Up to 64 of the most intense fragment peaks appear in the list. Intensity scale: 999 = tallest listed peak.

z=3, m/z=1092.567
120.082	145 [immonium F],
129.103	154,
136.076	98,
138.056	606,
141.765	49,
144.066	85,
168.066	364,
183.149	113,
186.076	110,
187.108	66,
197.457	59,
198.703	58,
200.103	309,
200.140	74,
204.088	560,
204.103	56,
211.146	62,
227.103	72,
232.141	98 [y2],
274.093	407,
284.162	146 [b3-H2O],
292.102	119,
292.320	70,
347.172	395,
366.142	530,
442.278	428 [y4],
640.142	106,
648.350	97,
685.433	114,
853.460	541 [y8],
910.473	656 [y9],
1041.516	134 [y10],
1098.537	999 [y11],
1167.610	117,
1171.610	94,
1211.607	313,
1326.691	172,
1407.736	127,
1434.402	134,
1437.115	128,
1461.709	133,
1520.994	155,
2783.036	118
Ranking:
- STLITDGSTPINLFNTAFGLLGMGPEGQPLGR via the M+1 peak	possible, 55%
Measured neutral mass: 3274.679 Da (M+1 peak)

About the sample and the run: Source species: Homo sapiens. Experimental condition: strain: MDA-MB-231 bone tropic 1833 subclone; material: conditioned medium (secretome); treatment: hypoxia (1% oxygen); time: 24 h; medium: serum-free DMEM; method: label-free. Enzymatic digestion was performed using trypsin. Fragmentation by HCD.